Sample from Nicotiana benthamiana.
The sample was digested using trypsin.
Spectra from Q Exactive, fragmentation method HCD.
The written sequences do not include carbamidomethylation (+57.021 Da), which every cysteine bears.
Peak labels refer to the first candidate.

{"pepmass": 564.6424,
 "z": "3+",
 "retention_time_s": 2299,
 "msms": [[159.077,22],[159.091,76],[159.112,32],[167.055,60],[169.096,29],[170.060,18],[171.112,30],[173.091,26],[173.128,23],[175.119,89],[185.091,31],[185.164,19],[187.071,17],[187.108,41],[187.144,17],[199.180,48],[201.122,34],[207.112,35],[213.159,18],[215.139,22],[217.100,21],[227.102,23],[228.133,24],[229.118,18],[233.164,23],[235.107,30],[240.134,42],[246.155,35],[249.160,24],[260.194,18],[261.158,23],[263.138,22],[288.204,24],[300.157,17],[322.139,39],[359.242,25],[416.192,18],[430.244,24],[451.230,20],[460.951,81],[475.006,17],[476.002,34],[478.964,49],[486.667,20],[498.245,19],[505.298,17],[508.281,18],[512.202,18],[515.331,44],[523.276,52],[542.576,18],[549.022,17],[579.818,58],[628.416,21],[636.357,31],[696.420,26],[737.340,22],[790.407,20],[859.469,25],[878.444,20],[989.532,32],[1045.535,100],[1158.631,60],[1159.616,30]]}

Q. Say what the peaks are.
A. y_1 +R at 175.12, y_2 +A at 246.16, y_3 +L at 359.24, y_6 +SHL at 696.42, y_7 +Y at 859.47, y_7^2 at 430.24, y_9 +GE at 1045.54, y_9^2 at 523.28, y_10 +L at 1158.63, y_10^2 at 579.82, y_11^2 +I at 636.36, b_2 +VS at 187.11, b_2-H2O at 169.10, b_3-H2O at 240.13, a_2 at 159.11, int LGE at 300.16, int SAY at 322.14

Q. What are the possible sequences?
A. VSAYILGEYSHLLAR
Estimated confidence: confident

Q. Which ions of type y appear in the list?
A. y1, y2, y3, y6, y7, y9, y10 and y11.

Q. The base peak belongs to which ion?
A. The peak at m/z 1045.535 is y_9: the last 9 residues (GEYSHLLAR), charge 1+.